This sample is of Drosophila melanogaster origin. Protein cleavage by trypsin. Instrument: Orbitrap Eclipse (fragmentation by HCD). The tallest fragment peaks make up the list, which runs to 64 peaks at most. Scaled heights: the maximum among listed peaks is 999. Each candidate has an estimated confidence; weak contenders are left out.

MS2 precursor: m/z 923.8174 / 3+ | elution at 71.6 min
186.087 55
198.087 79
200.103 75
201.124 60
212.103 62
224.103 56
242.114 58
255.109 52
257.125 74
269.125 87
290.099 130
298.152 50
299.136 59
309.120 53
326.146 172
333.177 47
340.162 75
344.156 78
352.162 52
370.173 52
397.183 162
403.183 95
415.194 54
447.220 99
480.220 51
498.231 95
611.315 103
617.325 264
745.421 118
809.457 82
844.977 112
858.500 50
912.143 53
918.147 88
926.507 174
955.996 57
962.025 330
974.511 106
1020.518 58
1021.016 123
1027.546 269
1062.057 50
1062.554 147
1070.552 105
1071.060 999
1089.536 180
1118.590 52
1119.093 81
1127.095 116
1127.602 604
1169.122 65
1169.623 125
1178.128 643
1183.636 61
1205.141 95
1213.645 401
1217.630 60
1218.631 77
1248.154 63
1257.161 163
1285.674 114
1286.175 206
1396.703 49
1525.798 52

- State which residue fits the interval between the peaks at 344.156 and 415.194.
  Observed difference: 71.038. Matching residue: alanine (A). Residue mass: 71.037.

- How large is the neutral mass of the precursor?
  Take the m/z, subtract 1.00728, multiply what remains by 3, and you get 2768.430 Da.

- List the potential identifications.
  AGAGSATLSMAYAGARFAGSLLKGLNGEK (99%)

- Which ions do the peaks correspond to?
  186.087 internal GAG | 200.103 b3 | 201.124 internal LS | 257.125 b4 | 326.146 b5-18 | 333.177 y3 | 344.156 b5 | 397.183 b6-18 | 415.194 b6 | 447.220 y4 | 498.231 b7-18 | 611.315 b8-18 | 617.325 y6 | 745.421 y7 | 809.457 y16^2 | 844.977 y17^2 | 858.500 y8 | 918.147 prec-17^3 | 926.507 y18^2 | 962.025 y19^2 | 1027.546 y20^2 | 1062.057 y21-18^2 | 1062.554 y21-17^2 | 1071.060 y21^2 | 1118.590 y22-18^2 | 1119.093 y22-17^2 | 1127.602 y22^2 | 1169.122 y23-18^2 | 1169.623 y23-17^2 | 1178.128 y23^2 | 1205.141 y24-17^2 | 1213.645 y24^2 | 1248.154 y25-18^2 | 1257.161 y25^2 | 1285.674 y26^2 | 1286.175 y26^2 13C

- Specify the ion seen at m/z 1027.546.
  m/z 1027.546 is assigned as y20^2, that is, the last 20 residues (MAYAGARFAGSLLKGLNGEK), charge 2+.

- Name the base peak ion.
  Peak at m/z 1071.060, assigned y21^2: the last 21 residues (SMAYAGARFAGSLLKGLNGEK), charge 2+.